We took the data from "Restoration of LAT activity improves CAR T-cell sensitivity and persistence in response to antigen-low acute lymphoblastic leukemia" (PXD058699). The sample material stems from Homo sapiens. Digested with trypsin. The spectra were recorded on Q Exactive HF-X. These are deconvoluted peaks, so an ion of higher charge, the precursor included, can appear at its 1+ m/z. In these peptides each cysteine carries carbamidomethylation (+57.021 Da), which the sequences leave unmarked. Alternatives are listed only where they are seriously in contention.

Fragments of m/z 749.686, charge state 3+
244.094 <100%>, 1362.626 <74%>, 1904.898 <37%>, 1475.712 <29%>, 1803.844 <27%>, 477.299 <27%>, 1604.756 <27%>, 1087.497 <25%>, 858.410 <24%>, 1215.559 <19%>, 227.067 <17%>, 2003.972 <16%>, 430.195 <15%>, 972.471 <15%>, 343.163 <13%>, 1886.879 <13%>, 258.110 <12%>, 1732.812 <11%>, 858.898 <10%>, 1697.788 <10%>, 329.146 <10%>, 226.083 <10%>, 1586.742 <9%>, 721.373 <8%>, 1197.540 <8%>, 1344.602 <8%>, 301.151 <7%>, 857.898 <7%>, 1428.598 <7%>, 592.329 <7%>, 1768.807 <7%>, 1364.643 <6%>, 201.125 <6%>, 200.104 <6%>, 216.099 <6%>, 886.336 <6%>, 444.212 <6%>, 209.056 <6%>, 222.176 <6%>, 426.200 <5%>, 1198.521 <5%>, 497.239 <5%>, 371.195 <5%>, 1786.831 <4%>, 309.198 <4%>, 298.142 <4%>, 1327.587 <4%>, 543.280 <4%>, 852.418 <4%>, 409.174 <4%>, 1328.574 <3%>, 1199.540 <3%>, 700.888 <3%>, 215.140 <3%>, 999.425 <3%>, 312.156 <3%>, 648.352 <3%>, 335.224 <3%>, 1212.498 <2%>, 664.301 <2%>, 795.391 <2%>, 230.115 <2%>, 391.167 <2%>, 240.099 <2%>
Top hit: DQVTAQEIFQDNHEDGPTAK[+4.0251]
Reliability: 99%
Other candidates: none found
Modifications: a SILAC label on K20; Backbone bonds with an ion: 14 of 19; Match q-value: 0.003; Taxon: Homo sapiens; Observed mass: 2246.036 Da; Residues the ladder does not order: D1-Q2, N12-H13, G16-T18, A19-K20
Fragment annotation: 200.104 -> internal AQ, 201.125 -> internal VT, 216.099 -> a_2, 222.176 -> y_2, 226.083 -> b_2-H2O, 227.067 -> b_2-NH3, 230.115 -> internal QE-CO, 240.099 -> internal QE-H2O, 244.094 -> b_2, 258.110 -> internal QE, 301.151 -> internal TAQ, 329.146 -> internal AQE, 343.163 -> b_3, 371.195 -> internal QEI, 426.200 -> b_4-H2O, 430.195 -> internal TAQE, 444.212 -> b_4, 477.299 -> y_5, 497.239 -> b_5-H2O, 592.329 -> y_6, 721.373 -> y_7, 857.898 -> y_15-H2O++, 972.471 -> y_9, 1087.497 -> y_10, 1197.540 -> y_11-H2O, 1215.559 -> y_11, 1362.626 -> y_12, 1475.712 -> y_13, 1586.742 -> y_14-H2O, 1604.756 -> y_14, 1732.812 -> y_15, 1786.831 -> y_16-NH3, 1803.844 -> y_16, 1886.879 -> y_17-H2O, 1904.898 -> y_17, 2003.972 -> y_18